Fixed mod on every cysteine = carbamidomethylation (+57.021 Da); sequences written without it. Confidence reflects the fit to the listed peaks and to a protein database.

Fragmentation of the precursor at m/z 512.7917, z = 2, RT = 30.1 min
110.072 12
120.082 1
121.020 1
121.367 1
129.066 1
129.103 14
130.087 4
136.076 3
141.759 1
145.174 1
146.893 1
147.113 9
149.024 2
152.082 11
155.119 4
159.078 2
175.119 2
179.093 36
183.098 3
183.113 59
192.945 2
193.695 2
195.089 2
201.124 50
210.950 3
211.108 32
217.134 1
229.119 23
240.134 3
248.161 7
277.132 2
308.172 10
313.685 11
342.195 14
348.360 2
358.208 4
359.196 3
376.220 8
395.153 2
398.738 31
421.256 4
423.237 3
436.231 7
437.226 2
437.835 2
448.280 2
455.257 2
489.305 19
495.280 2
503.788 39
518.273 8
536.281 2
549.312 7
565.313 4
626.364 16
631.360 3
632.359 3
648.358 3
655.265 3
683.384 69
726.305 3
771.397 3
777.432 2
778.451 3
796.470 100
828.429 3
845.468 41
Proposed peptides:
1. [+42.0106]-SVIGHLQTK (0.99)
Formula: C45H77N13O14 | Theoretical neutral mass: 1023.5713 Da | Error: -2.4 ppm | Cleavages seen: 7 of 8 | Species: Homo sapiens | Neutral mass: 1023.569 Da | Order not shown by the fragments: S1-V2
Assignments: 147.11 = y1 | 248.16 = y2 | 376.22 = y3 | 489.31 = y4 | 626.36 = y5 | 313.69 = y5++ | 683.38 = y6 | 342.20 = y6++ | 796.47 = y7 | 398.74 = y7++ | 229.12 = b2 | 536.28 = b5 | 777.43 = b7 | 129.10 = y1-H2O | 130.09 = y1-NH3 | 358.21 = y3-H2O | 359.20 = y3-NH3 | 778.45 = y7-H2O | 211.11 = b2-H2O | 518.27 = b5-H2O | 631.36 = b6-H2O | 201.12 = a2 | 503.79 = precursor-H2O++ | 195.09 = int GH | 308.17 = int IGH | 421.26 = int IGHL | 436.23 = int GHLQ | 110.07 = H immonium

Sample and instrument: Organism: Homo sapiens. Peptides were generated by digestion with trypsin. Dissociation method: HCD.